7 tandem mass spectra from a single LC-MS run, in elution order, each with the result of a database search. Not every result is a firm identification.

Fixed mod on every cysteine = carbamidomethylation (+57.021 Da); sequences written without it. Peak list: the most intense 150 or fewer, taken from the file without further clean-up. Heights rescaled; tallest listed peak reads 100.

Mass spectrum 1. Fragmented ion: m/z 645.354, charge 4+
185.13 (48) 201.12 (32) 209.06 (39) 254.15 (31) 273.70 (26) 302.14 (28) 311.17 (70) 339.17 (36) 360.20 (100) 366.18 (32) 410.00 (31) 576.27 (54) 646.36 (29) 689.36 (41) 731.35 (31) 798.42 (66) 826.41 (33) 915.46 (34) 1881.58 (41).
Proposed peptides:
- QGGIIALSLEGGDKLISVHLTDGQR picked at isotope +1 (60%)
- anything else (40%)
Observed mass: 2577.387 Da (M+1 peak)
Fragment assignments:
y3	360.20
y15 2+	798.42
y5	576.27
int. IA	185.13
y6	689.36
b4-NH3	339.17
y7	826.41
int. LS	201.12

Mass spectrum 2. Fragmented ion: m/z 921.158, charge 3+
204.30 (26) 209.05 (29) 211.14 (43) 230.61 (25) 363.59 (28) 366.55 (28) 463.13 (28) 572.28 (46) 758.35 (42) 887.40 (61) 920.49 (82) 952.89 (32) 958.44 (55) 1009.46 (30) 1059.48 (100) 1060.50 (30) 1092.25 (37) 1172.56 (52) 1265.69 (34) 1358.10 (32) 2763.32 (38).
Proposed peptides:
- LKDVLEKYEFPLLLTAEWGQPDR picked at isotope +1 (90%)
Calculated mass: 2759.4534 Da
Share of listed intensity explained: 49%
Observed mass: 2760.452 Da (M+1 peak)
Fragment assignments:
y9	1059.48
y7	887.40
y8	958.44
y10	1172.56
y5	572.28
int. PL	211.14
y6	758.35
b10	1265.69

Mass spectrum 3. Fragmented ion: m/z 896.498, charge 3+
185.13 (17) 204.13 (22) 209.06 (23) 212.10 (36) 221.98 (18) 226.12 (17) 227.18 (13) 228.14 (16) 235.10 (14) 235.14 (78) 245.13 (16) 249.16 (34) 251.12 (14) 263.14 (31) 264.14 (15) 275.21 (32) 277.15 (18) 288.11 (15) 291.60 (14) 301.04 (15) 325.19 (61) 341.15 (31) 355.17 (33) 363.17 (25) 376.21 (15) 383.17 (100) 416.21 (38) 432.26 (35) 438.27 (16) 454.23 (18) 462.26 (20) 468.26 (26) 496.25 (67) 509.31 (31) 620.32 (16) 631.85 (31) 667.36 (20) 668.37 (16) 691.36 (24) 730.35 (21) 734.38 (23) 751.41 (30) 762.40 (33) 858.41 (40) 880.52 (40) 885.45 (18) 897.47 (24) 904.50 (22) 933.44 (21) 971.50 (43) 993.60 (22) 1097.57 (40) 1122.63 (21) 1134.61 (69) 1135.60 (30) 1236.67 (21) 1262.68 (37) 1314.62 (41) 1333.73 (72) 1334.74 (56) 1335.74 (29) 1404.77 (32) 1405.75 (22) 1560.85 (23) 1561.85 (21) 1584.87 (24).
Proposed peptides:
- VYPLNLANQLGVAPNEITEYLVKK picked at isotope +1 (85%)
- anything else (15%)
Calculated mass: 2685.4742 Da
Share of listed intensity explained: 36%
Observed mass: 2686.472 Da (M+1 peak)
Fragment assignments:
a2	235.14
y11	1333.73
int. PLN	325.19
y11 13C	1334.74
y7	880.52
y7-NH3 2+	432.26
y12	1404.77
y2	275.21
int. PLNLA	509.31
b2	263.14
int. PNE	341.15
y11 13C2	1335.74
y14	1560.85
y8	993.60
y14 13C	1561.85
y10	1236.67
y9	1122.63
y11 2+	667.36
int. PNEI	454.23
int. PLNL	438.27
b2-H2O	245.13

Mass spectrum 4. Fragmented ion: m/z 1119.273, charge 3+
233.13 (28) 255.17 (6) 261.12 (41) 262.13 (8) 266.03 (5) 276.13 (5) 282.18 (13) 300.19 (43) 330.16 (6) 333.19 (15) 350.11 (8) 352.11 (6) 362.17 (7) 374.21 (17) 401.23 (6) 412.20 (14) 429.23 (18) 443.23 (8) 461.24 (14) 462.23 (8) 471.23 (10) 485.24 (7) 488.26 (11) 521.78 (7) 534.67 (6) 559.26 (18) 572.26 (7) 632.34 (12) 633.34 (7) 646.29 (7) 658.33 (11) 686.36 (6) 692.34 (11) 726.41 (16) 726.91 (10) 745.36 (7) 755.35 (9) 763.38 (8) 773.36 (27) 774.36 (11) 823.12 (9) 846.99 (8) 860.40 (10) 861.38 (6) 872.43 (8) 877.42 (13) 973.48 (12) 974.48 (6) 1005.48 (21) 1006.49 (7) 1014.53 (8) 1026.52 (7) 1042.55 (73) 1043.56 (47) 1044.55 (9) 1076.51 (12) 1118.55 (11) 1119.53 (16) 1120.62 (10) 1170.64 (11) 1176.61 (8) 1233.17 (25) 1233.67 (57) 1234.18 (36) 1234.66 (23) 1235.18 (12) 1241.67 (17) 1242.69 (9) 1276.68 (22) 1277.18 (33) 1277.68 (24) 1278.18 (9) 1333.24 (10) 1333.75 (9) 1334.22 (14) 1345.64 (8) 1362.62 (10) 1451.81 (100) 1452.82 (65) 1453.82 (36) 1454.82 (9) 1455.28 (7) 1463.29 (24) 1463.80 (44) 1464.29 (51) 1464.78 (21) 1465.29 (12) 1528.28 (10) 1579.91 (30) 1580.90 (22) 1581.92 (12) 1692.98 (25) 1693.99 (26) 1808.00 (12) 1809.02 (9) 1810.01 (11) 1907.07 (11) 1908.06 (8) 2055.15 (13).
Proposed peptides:
- TVVEPYLSPQWFVDIKPLAKPAIEAVETGR picked at isotope +2 (99%)
Calculated mass: 3352.8071 Da
Share of listed intensity explained: 71%
Observed mass: 3354.797 Da (M+2 peak)
Fragment assignments:
y14	1451.81
y10	1042.55
y14 13C	1452.82
y22 2+ 13C	1233.67
y10 13C	1043.56
y26 2+ 13C	1463.80
b3	300.19
int. PY	261.12
y14 13C2	1453.82
y22 2+ 13C2	1234.18
y23 2+ 13C	1277.18
y15	1579.91
int. PY-CO	233.13
int. PQWFVD	773.36
y16 13C	1693.99
y22 2+	1233.17
y16	1692.98
y23 2+ 13C2	1277.68
y26 2+	1463.29
y15 13C	1580.90
y23 2+	1276.68
b4	429.23
int. PQWF	559.26
int. PYL	374.21
y12	1241.67
y14 2+	726.41
y3	333.19
int. PYLS	461.24
int. PQW	412.20
b3-H2O	282.18
y6	632.34
y17	1808.00
int. PQWFVD 13C	774.36
y18	1907.07
y11	1170.64
y17 13C2	1810.01
int. PQWFV	658.33
y24 2+	1333.24
y14 2+ 13C	726.91
y14 13C3	1454.82
y24 2+ 13C	1333.75
y10 13C2	1044.55
y17 13C	1809.02
y23 2+ 13C3	1278.18
y16 2+	846.99
y4	462.23
y18 13C	1908.06
int. PY 13C	262.13
y6 13C	633.34
int. FVD	362.17
y10 2+	521.78
int. VET	330.16
a4	401.23

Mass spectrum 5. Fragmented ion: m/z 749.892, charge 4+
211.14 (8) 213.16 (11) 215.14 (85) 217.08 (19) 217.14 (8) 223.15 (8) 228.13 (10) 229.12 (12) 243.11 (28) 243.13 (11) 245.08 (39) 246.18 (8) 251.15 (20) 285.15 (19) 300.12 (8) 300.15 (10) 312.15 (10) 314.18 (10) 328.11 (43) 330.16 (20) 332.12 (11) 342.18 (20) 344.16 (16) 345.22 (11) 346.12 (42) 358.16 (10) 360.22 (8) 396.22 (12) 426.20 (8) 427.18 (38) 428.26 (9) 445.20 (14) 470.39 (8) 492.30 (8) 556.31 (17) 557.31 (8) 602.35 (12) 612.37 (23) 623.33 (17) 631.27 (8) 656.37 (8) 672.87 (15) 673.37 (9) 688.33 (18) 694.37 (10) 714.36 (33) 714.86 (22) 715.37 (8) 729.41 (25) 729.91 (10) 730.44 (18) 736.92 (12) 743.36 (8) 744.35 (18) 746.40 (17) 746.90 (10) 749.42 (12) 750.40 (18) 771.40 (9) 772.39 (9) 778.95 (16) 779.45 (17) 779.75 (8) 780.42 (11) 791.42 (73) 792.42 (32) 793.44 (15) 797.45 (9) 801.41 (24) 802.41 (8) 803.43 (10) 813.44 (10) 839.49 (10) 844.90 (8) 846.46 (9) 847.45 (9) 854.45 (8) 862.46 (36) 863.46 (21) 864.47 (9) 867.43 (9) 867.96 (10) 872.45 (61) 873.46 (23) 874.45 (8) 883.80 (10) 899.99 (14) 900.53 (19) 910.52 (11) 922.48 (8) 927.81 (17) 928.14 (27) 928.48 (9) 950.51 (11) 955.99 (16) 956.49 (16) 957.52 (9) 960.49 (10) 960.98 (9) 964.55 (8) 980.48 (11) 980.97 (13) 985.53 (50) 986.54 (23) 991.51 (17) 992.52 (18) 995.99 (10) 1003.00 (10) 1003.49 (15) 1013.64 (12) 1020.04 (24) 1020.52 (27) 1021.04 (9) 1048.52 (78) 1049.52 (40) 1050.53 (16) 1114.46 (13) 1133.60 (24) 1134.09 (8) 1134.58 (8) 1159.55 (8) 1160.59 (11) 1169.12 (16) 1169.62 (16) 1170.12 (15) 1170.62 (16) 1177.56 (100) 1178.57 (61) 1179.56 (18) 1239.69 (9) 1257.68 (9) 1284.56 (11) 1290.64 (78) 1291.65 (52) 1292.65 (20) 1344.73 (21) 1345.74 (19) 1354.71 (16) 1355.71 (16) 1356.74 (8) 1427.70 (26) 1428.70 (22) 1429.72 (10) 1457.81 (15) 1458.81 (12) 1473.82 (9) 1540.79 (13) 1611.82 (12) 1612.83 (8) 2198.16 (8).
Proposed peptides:
- TIDETVANLKEAVALHLEGEAPAMFGLR picked at isotope +1 (99%)
Calculated mass: 2994.5485 Da
Share of listed intensity explained: 50%
Observed mass: 2995.539 Da (M+1 peak)
Fragment assignments:
y11	1177.56
b2	215.14
y10	1048.52
y12	1290.64
y7	791.42
y11 13C	1178.57
y12 13C	1291.65
int. DET-H2O	328.11
int. DET	346.12
y10 13C	1049.52
y8	862.46
y13 2+	714.36
y7 13C	792.42
y26 3+ 13C	928.14
y13	1427.70
y19 2+	1020.04
y21 2+	1133.60
y13 2+ 13C	714.86
y13 13C	1428.70
y8 13C	863.46
b3	330.16
y12 13C2	1292.65
int. VAN	285.15
y11 13C2	1179.56
y26 3+	927.81
y5	623.33
y9	991.51
y18 2+ 13C	956.49
y22 2+ 13C	1169.62
y22 2+ 13C3	1170.62
y18 2+	955.99
y10 13C2	1050.53
y22 2+	1169.12
y22 2+ 13C2	1170.12
int. DETV	445.20
y14	1540.79
y15	1611.82
y7 2+	396.22
y3	345.22
y22-NH3 2+	1160.59
y6	694.37
int. IDE	358.16
b3-H2O	312.15
int. EAV	300.15
y13 13C2	1429.72
y8 13C2	864.47
y24 3+	846.46
y16-NH3 2+	847.45
y26 3+ 13C2	928.48
y13 2+ 13C2	715.37
y11-H2O	1159.55
y22 3+	779.75
y15 13C	1612.83
y4	492.30

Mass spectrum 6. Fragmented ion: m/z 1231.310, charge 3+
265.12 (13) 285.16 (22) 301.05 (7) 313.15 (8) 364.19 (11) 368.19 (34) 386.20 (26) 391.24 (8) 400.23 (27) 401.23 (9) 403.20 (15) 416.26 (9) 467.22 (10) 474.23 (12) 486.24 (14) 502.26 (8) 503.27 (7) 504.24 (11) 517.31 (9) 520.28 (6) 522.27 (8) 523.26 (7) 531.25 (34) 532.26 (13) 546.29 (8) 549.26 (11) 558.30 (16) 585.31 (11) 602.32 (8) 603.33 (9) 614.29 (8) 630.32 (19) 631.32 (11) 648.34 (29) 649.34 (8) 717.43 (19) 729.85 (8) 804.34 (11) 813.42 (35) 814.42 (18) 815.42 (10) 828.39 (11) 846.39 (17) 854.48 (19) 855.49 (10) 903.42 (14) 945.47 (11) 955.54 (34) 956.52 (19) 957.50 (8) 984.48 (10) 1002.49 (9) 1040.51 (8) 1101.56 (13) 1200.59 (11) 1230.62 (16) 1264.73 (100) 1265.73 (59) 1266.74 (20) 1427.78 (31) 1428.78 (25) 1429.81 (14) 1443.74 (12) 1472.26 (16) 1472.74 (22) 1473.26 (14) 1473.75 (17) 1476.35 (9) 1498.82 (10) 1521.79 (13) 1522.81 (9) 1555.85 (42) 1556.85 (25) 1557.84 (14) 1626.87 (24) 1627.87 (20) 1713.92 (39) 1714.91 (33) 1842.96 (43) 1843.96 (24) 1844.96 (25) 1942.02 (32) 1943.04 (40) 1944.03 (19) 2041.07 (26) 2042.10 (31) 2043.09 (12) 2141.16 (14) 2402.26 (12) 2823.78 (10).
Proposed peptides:
- GVQTYVVGPGSAATFDVVVESAGAYPLVTHSLTGALR picked at isotope +2 (99%)
Calculated mass: 3688.9101 Da
Share of listed intensity explained: 59%
Observed mass: 3690.908 Da (M+2 peak)
Fragment assignments:
y12	1264.73
y12 13C	1265.73
y18	1842.96
y15	1555.85
y17	1713.92
y9	955.54
b5-H2O	531.25
b4-H2O	368.19
y17 13C	1714.91
y19	1942.02
y13	1427.78
b6	648.34
y20	2041.07
b4	386.20
y15 13C	1556.85
y13 13C	1428.78
y18 13C2	1844.96
y18 13C	1843.96
y16	1626.87
b3	285.16
y16 13C	1627.87
y12 13C2	1266.74
y7	717.43
y8	854.48
b6-H2O	630.32
y30 2+	1472.26
int. TY	265.12
b5-H2O 13C	532.26
y31 2+	1521.79
y29 2+	1443.74
y23	2402.26
b6-H2O 13C	631.32
b5	549.26
int. TYV	364.19
y8 13C	855.49
y14	1498.82
y5	517.31
y4	416.26
b6 13C	649.34
int. PGSA	313.15

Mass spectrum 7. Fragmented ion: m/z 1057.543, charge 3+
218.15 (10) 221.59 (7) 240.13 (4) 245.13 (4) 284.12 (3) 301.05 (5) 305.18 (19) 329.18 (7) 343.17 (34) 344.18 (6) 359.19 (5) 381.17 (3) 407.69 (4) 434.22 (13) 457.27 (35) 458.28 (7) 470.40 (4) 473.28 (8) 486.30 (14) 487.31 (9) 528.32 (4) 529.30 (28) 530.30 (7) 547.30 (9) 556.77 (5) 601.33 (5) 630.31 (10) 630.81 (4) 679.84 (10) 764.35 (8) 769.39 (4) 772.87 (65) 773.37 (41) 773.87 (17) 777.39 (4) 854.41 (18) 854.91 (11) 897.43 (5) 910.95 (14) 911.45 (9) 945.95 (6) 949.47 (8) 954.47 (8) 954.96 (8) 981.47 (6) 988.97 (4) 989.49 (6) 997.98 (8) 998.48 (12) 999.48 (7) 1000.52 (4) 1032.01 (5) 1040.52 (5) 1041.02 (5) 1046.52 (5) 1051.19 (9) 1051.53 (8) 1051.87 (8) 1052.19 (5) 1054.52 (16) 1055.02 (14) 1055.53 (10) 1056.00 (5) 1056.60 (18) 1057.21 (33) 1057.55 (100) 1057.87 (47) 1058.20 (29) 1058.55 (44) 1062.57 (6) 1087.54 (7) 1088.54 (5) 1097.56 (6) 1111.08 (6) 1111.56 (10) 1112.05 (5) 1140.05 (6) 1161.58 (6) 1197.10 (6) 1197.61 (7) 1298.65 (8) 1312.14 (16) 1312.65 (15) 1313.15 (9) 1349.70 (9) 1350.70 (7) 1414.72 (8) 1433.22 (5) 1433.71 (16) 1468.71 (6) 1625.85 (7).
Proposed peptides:
- RADGREEALNFVADYLSSLITATEIESAK picked at isotope +1 (90%)
Calculated mass: 3168.5939 Da
Share of listed intensity explained: 56%
Observed mass: 3169.607 Da (M+1 peak)
Fragment assignments:
b14 2+	772.87
b14 2+ 13C	773.37
b3	343.17
p 3+	1057.21
y5-H2O	529.30
y3	305.18
b15 2+	854.41
b14 2+ 13C2	773.87
b24 2+	1312.14
b19 2+	1054.52
b24 2+ 13C	1312.65
b19 2+ 13C	1055.02
b16 2+	910.95
y4	434.22
b9	998.48
b15 2+ 13C	854.91
b19 2+ 13C2	1055.53
b12 2+	679.84
b11 2+	630.31
y2	218.15
b16 2+ 13C	911.45
b24 2+ 13C2	1313.15
y5	547.30
y13	1349.70
p-H2O 3+	1051.19
p-H2O 3+ 13C2	1051.87
p-H2O 3+ 13C	1051.53
b17 2+	954.47
y9	949.47
y24-H2O 2+	1298.65
b14-NH3 2+	764.35
b18 2+	997.98
b22 2+ 13C	1197.61
b9 13C	999.48
y15	1625.85
y13 13C	1350.70
y5-H2O 13C	530.30
int. TEI	344.18
b20 2+	1111.08
y10	1062.57
b9-NH3	981.47
b17-NH3 2+	945.95
b21 2+	1161.58
b22 2+	1197.10
b26 2+	1433.22
b10 2+	556.77
y7	777.39
b18-H2O 2+	988.97
b11 2+ 13C	630.81
b7 2+	407.69

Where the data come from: Sample species: Nitrospira moscoviensis. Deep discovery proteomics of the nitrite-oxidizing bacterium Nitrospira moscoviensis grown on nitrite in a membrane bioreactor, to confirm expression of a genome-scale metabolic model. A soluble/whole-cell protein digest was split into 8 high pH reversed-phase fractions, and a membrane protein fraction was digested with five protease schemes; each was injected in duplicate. The sample: run type: fraction series; strain: M-1; genome: NZ_CP011801.1; material: cells; medium: NOB mineral salts medium with nitrite; setting: membrane bioreactor, steady state; extract: soluble protein fraction, high pH reversed-phase fractionated; fraction: high pH fraction 7. Digestion protease: trypsin. Instrument | Q Exactive.